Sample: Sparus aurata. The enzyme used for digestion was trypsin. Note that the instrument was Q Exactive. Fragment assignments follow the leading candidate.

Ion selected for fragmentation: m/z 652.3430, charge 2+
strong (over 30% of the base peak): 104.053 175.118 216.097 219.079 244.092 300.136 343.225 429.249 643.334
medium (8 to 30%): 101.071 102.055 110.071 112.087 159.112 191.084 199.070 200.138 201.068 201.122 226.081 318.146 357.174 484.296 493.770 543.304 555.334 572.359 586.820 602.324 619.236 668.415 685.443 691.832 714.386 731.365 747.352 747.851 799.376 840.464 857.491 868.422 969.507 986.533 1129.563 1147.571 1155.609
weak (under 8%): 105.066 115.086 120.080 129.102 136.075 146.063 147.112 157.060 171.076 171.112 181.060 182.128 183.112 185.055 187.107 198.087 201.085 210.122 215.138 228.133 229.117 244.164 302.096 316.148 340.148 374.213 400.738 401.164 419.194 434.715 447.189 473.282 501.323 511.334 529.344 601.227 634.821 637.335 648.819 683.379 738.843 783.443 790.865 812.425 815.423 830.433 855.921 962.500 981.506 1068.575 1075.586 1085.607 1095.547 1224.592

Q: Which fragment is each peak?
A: 343.225: y6 2+, 175.118: y1, 429.249: y8 2+, 300.136: b3-H2O, 219.079: b2, 104.053: immonium M, 643.334: p-H2O 2+, 685.443: y6, 840.464: y8-NH3, 586.820: y11 2+, 969.507: y9-NH3, 201.068: b2-H2O, 543.304: y10 2+, 191.084: a2, 555.334: y5-NH3, 112.087: immonium R-NH3, 102.055: immonium E, 857.491: y8, 1129.563: b11, 484.296: y4-NH3, 619.236: b6, 572.359: y5, 986.533: y9, 668.415: y6-NH3, 1155.609: y11-NH3, 318.146: b3, 493.770: y9 2+, 159.112: internal SV-CO, 201.122: internal VE-CO, 447.189: b4, 229.117: internal VE, 187.107: internal SV, 783.443: y7-NH3, 1068.575: y10-NH3, 401.164: internal VEGD, 501.323: y4, 302.096: internal EGD, 316.148: internal SVE, 400.738: y7 2+, 601.227: b6-H2O, 419.194: a4, 1085.607: y10, 171.112: internal GL

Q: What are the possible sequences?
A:
1) MSVEGDIAGLRR 0.99
Probably mixed in: NELSQSAENLHEEVAQR [z=3] - 244.092: b2, 357.174: b3, 374.213: y3, 473.282: y4, 602.324: y5, 731.365: y6, 868.422: y7, 981.506: y8, 1095.547: y9, 1224.592: y10